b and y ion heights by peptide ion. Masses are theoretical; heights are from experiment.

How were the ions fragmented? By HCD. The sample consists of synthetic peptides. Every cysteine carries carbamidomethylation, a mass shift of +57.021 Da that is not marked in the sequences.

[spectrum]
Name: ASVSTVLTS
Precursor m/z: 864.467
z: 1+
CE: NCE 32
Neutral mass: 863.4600
658.377   0.37 b7
545.293   0.79 b6
446.225   0.89 b5
345.177   0.79 b4
320.182   0.26 y3
258.145   1.00 b3
207.098   0.58 y2
159.076   0.32 b2

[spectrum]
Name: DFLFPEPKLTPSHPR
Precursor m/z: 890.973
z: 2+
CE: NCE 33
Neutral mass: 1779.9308
1405.759   0.13 y12
1258.690   1.00 y11
1161.637   0.09 y10
1032.595   0.55 y9
935.542   0.03 y8
833.459   0.06 y14^2
807.447   0.17 y7
759.925   0.04 y13^2
703.383   0.20 y12^2
694.363   0.15 y6
629.849   0.32 y11^2
593.315   0.17 y5
581.322   0.02 y10^2
523.255   0.04 b4
516.801   0.38 y9^2
376.187   0.49 b3
272.172   0.07 y2
263.103   0.76 b2
175.119   0.04 y1

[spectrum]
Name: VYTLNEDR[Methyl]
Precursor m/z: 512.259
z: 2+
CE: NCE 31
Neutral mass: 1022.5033
924.442   0.19 y7
761.379   1.00 y6
660.331   0.31 y5
547.247   0.38 y4
462.725   0.03 y7^2
433.204   0.06 y3
364.187   0.08 b3
330.669   0.01 y5^2
304.162   0.08 y2
263.139   0.18 b2
189.135   0.13 y1

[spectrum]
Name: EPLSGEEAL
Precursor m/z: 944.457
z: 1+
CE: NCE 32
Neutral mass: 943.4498
815.415   0.36 y8
813.362   0.56 b8
742.325   0.64 b7
613.283   1.00 b6
484.240   0.79 b5
427.219   0.33 b4
340.187   0.18 b3
332.182   0.21 y3
227.103   0.38 b2
203.139   0.21 y2
132.102   0.23 y1

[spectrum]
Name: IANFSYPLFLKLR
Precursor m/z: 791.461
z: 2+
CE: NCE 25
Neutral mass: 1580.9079
1468.831   0.02 y12
1407.803   0.01 b12
1397.794   0.07 y11
1283.751   0.12 y10
1136.683   0.43 y9
1049.651   0.34 y8
886.587   1.00 y7
789.535   0.03 y6
734.919   0.26 y12^2
699.401   0.50 y11^2
696.335   0.08 b6
676.450   0.05 y5
642.379   0.09 y10^2
568.845   0.03 y9^2
533.272   0.07 b5
529.382   0.06 y4
525.329   0.03 y8^2
446.240   0.09 b4
443.797   0.02 y7^2
416.298   0.06 y3
299.171   0.26 b3
288.203   0.05 y2
185.128   0.08 b2
175.119   0.04 y1

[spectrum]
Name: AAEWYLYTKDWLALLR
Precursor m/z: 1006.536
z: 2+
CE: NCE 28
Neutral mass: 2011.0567
1554.868   0.28 y12
1391.805   0.58 y11
1278.720   1.00 y10
1241.584   0.18 b10
1115.657   0.76 y9
1014.609   0.36 y8
998.462   0.08 b8
971.017   0.07 y15^2
935.499   0.27 y14^2
897.414   0.12 b7
886.515   0.40 y7
777.938   0.33 y12^2
771.488   0.39 y6
734.351   0.27 b6
696.406   0.17 y11^2
621.267   0.38 b5
585.408   0.08 y5
472.324   0.17 y4
458.203   0.35 b4
401.287   0.09 y3
288.203   0.12 y2
272.124   0.34 b3
175.119   0.23 y1
143.081   0.11 b2